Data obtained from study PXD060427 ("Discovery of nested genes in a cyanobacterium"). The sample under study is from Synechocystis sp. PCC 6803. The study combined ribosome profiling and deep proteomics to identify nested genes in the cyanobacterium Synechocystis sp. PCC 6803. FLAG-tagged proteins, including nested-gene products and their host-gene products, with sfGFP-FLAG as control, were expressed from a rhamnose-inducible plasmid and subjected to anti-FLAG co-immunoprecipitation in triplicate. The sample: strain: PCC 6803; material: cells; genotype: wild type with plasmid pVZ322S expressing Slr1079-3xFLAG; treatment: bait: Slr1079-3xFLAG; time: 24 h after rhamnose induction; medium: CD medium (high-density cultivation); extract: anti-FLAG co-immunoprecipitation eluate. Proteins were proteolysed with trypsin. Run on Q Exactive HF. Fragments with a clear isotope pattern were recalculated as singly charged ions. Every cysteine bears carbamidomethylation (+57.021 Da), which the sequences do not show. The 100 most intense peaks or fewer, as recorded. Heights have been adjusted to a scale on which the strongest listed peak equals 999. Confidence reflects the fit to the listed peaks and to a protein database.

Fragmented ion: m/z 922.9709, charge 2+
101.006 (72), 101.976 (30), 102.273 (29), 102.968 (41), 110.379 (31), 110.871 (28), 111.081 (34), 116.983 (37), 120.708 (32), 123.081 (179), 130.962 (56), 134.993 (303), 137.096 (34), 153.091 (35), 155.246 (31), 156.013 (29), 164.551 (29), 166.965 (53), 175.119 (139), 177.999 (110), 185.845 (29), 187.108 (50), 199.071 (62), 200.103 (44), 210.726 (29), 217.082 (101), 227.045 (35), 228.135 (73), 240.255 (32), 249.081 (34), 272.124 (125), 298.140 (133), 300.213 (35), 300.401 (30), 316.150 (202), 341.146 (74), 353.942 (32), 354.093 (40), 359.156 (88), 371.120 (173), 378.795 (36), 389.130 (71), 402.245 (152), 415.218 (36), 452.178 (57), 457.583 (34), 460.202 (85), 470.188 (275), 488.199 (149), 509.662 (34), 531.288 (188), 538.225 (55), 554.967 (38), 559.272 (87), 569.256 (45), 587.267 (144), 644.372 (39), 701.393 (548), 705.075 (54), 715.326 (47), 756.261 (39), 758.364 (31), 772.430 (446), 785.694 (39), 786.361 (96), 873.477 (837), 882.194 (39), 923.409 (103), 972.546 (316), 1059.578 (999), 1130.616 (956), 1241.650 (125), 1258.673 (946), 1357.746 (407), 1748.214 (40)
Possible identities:
* GDVSEVQASVTAGIENIR: confident
PTMs: none | Molecular formula: C76H129N23O30 | Theoretical neutral mass: 1843.9276 Da | Intensity explained: 78% | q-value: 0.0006 | Organism: Synechocystis sp. | Order not shown by the fragments: G1-V3, N16-I17
Fragment assignments: 175.119 = y1 | 187.108 = internal VS | 199.071 = internal SE-H2O | 200.103 = internal QA | 217.082 = internal SE | 228.135 = internal VQ | 272.124 = b3 | 298.140 = internal VSE-H2O | 316.150 = internal VSE | 341.146 = b4-H2O | 359.156 = b4 | 402.245 = y3 | 415.218 = internal VSEV | 460.202 = a5 | 470.188 = b5-H2O | 488.199 = b5 | 531.288 = y4 | 559.272 = a6 | 569.256 = b6-H2O | 587.267 = b6 | 644.372 = y5 | 701.393 = y6 | 715.326 = b7 | 758.364 = a8 | 772.430 = y7 | 786.361 = b8 | 873.477 = y8 | 972.546 = y9 | 1059.578 = y10 | 1130.616 = y11 | 1241.650 = y12-NH3 | 1258.673 = y12 | 1357.746 = y13